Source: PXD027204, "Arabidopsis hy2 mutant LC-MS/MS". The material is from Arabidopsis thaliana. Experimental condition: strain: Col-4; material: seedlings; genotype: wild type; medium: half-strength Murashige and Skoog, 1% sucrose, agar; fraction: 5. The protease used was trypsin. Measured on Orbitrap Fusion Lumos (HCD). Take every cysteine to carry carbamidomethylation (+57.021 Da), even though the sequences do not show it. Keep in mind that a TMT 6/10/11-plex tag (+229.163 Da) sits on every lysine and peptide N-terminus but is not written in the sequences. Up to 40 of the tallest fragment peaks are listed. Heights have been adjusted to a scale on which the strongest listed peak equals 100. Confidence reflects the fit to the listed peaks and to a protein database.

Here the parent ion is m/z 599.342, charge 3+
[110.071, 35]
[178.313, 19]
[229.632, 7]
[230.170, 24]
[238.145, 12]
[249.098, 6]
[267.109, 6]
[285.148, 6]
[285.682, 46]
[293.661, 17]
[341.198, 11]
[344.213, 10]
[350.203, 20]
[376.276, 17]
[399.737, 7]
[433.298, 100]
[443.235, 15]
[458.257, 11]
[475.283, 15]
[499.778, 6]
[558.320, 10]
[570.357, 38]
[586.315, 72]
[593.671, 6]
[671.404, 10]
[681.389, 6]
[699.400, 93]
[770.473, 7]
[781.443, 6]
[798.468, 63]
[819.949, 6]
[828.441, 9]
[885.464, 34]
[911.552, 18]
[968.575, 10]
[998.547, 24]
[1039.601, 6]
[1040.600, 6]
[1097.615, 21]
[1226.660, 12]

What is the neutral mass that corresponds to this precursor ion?
1795.004 Da [(m/z − 1.00728) × 3].

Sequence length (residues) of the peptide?
It contains 12 residues.

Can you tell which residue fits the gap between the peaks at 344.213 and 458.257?
Gap 114.044: asparagine (N), residue mass 114.043.

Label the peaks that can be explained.
376.276: y1 | 433.298: y2 | 570.357: y3 | 285.682: y3++ | 350.203: y4++ | 828.441: y5 | 885.464: y6 | 443.235: y6++ | 998.547: y7 | 499.778: y7++ | 344.213: b1 | 458.257: b2 | 586.315: b3 | 699.400: b4 | 798.468: b5 | 911.552: b6 | 968.575: b7 | 1097.615: b8 | 1226.660: b9 | 341.198: y4-H2O++ | 681.389: b4-H2O | 781.443: b5-NH3 | 558.320: a3 | 671.404: a4 | 770.473: a5 | 593.671: prec-NH3+++ | 249.098: internal-EH-H2O | 267.109: internal-EH | 110.071: imm. H | 230.170: whole tag

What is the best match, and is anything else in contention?
NNQLVLGEEHGK, 0.99

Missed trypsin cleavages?
Zero missed sites.

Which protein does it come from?
Jacalin-related lectin 20 (JAL20, O80998), residues 347 to 358 (not unique: other genes encoding it, 3).